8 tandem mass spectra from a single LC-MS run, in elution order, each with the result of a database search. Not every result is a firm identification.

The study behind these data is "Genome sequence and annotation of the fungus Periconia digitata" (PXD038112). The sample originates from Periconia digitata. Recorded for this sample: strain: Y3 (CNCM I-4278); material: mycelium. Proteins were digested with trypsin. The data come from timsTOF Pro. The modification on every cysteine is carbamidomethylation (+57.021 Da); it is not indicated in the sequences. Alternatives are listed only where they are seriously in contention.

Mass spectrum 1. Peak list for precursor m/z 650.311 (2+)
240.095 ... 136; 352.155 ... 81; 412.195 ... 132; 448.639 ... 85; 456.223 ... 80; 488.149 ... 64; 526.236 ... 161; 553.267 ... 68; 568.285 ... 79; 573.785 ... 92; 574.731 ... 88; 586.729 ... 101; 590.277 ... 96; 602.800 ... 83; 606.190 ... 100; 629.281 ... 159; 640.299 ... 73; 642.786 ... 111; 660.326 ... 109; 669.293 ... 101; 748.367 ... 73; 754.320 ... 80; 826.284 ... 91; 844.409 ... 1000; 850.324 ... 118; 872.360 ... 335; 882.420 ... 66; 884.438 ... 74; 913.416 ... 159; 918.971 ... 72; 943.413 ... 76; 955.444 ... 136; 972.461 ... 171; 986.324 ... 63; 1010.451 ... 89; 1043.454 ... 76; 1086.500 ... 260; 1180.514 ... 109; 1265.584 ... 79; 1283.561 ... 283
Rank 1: NVNQPSGADIER
Reliability: fairly high, 90%
Elemental formula: C52H86N18O21
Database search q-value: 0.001
Ions assigned:
y(6)	660.326
y(8)	844.409
y(9)	972.461
y(10)	1086.500
b(5)	553.267
b(6)	640.299
y(9)-NH3	955.444

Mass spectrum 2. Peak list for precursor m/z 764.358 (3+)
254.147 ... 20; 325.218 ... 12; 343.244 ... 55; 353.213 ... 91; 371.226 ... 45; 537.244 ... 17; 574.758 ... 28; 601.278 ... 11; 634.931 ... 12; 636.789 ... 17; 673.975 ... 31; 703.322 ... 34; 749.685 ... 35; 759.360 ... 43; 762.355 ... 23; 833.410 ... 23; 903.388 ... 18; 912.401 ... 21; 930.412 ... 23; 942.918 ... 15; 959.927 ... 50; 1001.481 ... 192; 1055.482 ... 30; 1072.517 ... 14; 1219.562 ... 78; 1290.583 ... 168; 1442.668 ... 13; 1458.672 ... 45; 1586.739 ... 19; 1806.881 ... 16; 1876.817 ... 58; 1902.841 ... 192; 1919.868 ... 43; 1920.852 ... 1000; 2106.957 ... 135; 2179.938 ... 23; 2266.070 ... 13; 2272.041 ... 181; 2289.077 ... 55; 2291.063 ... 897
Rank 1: no confident match

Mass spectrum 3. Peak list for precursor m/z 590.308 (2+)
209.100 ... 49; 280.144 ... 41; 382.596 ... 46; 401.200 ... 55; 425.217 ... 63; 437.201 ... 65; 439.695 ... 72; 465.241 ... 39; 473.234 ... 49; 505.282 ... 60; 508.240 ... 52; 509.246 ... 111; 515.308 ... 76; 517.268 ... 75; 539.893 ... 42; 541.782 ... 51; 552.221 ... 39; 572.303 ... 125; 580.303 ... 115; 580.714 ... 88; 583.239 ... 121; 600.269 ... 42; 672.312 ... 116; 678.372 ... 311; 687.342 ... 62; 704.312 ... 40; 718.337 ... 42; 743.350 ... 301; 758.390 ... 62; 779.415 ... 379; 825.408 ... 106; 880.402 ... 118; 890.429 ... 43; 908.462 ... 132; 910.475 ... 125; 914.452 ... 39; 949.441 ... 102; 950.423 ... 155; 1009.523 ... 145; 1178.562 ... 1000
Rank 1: GLTETYGPITK
Reliability: fairly high, 85%
Elemental formula: C53H86N12O18
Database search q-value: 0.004
Ions assigned:
y(5)	515.308
y(6)	678.372
y(7)	779.415
y(8)	908.462
y(9)	1009.523
b(4)	401.200
b(7)-H2O	704.312
b(9)-H2O	914.452

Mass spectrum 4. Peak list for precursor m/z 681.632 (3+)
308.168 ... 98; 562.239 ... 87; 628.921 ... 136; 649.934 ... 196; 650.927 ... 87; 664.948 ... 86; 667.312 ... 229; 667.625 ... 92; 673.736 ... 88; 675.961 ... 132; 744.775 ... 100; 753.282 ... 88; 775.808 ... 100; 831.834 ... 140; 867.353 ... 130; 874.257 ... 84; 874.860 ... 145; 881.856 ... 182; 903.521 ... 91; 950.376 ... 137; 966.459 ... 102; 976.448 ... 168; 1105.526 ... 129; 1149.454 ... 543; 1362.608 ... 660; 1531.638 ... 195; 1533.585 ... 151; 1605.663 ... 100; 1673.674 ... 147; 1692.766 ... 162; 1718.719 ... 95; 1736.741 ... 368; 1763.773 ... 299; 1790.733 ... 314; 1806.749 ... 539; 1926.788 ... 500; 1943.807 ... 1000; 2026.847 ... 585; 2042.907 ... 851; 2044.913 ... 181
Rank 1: no peptide assigned

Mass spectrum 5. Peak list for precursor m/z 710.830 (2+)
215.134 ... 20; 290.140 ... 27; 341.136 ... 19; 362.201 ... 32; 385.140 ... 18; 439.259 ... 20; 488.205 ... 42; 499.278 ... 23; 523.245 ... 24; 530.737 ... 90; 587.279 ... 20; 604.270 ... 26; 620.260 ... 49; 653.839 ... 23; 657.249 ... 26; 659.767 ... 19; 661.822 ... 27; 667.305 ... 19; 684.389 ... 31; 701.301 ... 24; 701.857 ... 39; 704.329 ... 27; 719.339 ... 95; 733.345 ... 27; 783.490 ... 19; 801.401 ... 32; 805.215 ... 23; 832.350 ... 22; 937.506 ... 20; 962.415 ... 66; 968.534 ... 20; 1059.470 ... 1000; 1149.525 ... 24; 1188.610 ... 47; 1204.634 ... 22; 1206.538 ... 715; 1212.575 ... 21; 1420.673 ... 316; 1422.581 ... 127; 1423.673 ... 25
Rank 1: TLFPDQVNTDDR
Reliability: fairly high, 85%
Elemental formula: C60H93N17O23
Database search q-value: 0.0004
Ions assigned:
y(5)	620.260
y(6)	719.339
y(8)	962.415
y(9)	1059.470
y(10)	1206.538
b(3)	362.201
b(7)	801.401
y(4)-H2O	488.205
p	1420.673

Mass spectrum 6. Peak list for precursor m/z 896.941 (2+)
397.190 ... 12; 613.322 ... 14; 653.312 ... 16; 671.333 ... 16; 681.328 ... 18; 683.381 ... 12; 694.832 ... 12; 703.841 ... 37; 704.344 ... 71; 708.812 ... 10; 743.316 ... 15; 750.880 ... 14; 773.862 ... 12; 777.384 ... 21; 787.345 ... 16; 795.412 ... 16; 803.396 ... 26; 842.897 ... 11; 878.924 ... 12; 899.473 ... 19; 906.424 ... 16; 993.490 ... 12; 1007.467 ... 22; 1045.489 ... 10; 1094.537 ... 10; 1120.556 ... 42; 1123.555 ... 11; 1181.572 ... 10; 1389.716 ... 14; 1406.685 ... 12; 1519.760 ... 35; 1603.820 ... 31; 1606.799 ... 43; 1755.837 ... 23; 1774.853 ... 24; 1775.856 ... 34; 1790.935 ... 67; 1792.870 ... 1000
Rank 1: WSLPQSTGSTASNTISR
Reliability: fairly high, 90%
Elemental formula: C75H121N23O28
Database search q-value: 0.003
Ions assigned:
y(10)	993.490
y(11)	1094.537
y(12)	1181.572
y(14)	1406.685
y(14)^2	703.841
y(15)	1519.760
y(16)	1606.799
b(10)	1045.489
y(14)-H2O^2	694.832
b(6)-H2O	681.328
p	1792.870

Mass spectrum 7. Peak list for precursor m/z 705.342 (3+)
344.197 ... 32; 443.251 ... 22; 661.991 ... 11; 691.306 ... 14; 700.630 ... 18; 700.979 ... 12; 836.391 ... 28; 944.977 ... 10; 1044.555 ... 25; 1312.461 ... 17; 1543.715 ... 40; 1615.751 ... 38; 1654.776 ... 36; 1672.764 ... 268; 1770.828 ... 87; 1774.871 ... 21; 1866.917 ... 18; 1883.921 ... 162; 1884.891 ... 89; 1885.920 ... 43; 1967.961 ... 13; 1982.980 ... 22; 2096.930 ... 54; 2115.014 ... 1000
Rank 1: MVLVGAGGVPHQQLVDLAEK with an iron(III) ion in place of three protons (+52.911 Da) (unlocalised)
Reliability: low, 40%
Ions assigned:
y(14)	1543.715
y(16)^2	836.391
y(17)	1770.828
y(18)	1883.921
y(19)	1982.980
b(3)	344.197
b(16)	1654.776
b(19)	1967.961
y(4)-NH3	443.251
y(18)-NH3	1866.917

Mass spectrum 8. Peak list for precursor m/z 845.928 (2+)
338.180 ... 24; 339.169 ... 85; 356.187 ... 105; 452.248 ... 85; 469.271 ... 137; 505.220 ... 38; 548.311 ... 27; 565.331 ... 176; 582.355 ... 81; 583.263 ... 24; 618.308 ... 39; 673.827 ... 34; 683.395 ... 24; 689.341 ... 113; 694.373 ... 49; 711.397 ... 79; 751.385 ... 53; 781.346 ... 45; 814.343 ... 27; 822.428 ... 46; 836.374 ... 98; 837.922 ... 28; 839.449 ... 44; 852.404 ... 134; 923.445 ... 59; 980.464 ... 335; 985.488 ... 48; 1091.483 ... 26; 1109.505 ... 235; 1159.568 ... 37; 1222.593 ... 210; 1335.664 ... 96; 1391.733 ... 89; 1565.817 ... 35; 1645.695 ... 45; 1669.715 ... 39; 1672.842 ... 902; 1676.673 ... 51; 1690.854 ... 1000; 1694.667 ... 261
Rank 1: QNLILEGAYALNEDK
Reliability: high, 99%
Elemental formula: C74H119N19O26
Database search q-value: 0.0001
Ions assigned:
y(4)	505.220
y(5)	618.308
y(6)	689.341
y(7)	852.404
y(8)	923.445
y(9)	980.464
y(10)	1109.505
y(11)	1222.593
y(12)	1335.664
b(3)	356.187
b(4)	469.271
b(5)	582.355
b(6)	711.397
b(8)	839.449
y(10)-H2O	1091.483
b(3)-H2O	338.180
b(3)-NH3	339.169
b(4)-NH3	452.248
b(5)-NH3	565.331
b(6)-NH3	694.373
b(7)-NH3	751.385
b(8)-NH3	822.428
b(9)-NH3	985.488
p	1690.854